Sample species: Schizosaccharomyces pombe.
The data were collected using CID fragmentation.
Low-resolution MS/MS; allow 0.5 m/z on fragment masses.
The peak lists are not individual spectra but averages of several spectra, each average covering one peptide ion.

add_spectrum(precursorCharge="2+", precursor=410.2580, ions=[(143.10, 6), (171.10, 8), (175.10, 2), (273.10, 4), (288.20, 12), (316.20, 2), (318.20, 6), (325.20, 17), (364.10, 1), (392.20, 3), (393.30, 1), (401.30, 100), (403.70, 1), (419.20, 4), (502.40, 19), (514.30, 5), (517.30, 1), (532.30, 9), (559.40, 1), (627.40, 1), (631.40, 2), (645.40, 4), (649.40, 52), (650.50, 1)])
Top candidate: GLFTIIR
Certainty: 99%
Runners-up: none close
Mods: none
Elemental formula: C39H66N10O9
Theoretical neutral mass: 818.5014 Da
Bonds covered: 5 of 6
Source protein: Uracil phosphoribosyltransferase 1 (SPAC1B3.01c, O13867)
Taxon: Schizosaccharomyces pombe
Residues whose order the peaks leave open: G1-L2
What each peak is:
m/z 143.10: a2
m/z 171.10: b2
m/z 175.10: y1
m/z 288.20: y2
m/z 318.20: b3
m/z 325.20: y5^2
m/z 419.20: b4
m/z 502.40: y4
m/z 514.30: b5-H2O
m/z 532.30: b5
m/z 627.40: b6-H2O
m/z 631.40: y5-H2O
m/z 645.40: b6
m/z 649.40: y5
m/z 650.50: y5 13C